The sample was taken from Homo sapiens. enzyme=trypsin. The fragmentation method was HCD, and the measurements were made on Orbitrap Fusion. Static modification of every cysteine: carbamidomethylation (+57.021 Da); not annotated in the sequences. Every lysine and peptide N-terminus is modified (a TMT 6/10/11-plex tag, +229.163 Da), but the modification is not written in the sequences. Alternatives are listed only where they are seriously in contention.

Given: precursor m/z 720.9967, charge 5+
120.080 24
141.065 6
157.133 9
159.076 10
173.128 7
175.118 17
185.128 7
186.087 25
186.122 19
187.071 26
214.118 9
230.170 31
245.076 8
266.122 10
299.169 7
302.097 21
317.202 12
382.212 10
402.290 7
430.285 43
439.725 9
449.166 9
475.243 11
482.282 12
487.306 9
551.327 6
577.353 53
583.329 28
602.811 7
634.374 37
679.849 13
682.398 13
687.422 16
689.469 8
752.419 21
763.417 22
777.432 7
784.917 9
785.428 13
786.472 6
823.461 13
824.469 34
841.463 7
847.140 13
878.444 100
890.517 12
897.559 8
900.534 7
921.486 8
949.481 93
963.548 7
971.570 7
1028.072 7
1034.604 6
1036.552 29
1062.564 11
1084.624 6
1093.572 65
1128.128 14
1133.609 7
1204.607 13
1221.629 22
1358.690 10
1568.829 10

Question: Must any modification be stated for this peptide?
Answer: Negative.

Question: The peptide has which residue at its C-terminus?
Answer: Arginine, symbol R.

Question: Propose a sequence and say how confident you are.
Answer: SIFGEDALANVSIEKPIHQGPDAAVTGHIR
Confidence: near certain

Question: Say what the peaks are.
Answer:
175.118  y1
482.282  y4
583.329  y5
682.398  y6
824.469  y8
1036.552  y10
1093.572  y11
1221.629  y12
1358.690  y13
679.849  y13++
1568.829  y15
784.917  y15++
963.548  y16++
1028.072  y17++
1128.128  y19++
752.419  y19+++
823.461  y21+++
847.140  y22+++
317.202  b1
430.285  b2
577.353  b3
634.374  b4
763.417  b5
878.444  b6
949.481  b7
1062.564  b8
1133.609  b9
921.486  y9-H2O
1204.607  y12-NH3
602.811  y12-NH3++
402.290  a2
141.065  internal TG-H2O
157.133  internal AL-CO
159.076  internal TG
185.128  internal AL
186.087  internal AN
186.122  internal NV-CO
187.071  internal GE
214.118  internal NV
245.076  internal ED
266.122  internal HQ
299.169  internal LAN
302.097  internal GED
449.166  internal FGED
487.306  internal EK
687.422  internal SIEK
120.080  F immonium
230.170  whole tag

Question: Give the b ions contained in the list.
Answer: b1, b2, b3, b4, b5, b6, b7, b8 and b9.